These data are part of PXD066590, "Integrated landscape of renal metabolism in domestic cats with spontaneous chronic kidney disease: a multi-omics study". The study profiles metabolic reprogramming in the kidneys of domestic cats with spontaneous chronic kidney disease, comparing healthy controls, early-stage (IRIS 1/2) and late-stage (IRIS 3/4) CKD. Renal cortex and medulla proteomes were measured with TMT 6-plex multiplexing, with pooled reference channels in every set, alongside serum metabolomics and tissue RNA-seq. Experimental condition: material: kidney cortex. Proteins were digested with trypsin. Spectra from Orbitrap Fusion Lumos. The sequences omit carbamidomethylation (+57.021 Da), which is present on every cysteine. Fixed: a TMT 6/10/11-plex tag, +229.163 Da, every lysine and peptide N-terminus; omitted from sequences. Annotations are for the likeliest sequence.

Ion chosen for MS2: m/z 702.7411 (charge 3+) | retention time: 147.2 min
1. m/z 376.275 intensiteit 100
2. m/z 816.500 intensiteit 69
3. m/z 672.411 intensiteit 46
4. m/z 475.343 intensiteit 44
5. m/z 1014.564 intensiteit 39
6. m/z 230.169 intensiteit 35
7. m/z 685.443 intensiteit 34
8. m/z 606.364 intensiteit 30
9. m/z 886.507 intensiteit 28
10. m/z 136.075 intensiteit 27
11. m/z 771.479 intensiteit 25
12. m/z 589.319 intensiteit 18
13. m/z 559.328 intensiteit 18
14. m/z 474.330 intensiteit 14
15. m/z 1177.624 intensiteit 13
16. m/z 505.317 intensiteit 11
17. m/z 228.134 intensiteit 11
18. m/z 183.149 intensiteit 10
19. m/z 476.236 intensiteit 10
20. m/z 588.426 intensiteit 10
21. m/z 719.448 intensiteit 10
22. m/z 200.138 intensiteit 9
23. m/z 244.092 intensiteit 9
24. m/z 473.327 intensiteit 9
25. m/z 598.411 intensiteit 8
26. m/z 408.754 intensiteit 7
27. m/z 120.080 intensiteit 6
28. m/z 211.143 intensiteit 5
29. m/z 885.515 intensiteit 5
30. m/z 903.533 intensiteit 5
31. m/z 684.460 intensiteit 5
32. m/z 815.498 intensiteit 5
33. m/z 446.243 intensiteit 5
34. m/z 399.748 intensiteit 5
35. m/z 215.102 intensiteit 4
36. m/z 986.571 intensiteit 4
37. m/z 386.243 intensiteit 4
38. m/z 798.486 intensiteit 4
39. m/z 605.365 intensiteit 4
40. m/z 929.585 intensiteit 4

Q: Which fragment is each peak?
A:
376.275 → y1
505.317 → y2
606.364 → y3
719.448 → y4
816.500 → y5
408.754 → y5++
929.585 → y6
446.243 → b2
559.328 → b3
672.411 → b4
771.479 → b5
886.507 → b6
1014.564 → b7
1177.624 → b8
798.486 → y5-H2O
399.748 → y5-H2O++
986.571 → a7
183.149 → int(LP-CO)
211.143 → int(LP)
215.102 → int(VD)
244.092 → int(DQ)
136.075 → imm. Y
230.169 → intact tag

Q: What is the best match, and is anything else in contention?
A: SELLVDQYLPLTEK
P(correct): 0.99

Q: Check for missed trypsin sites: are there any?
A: None were missed.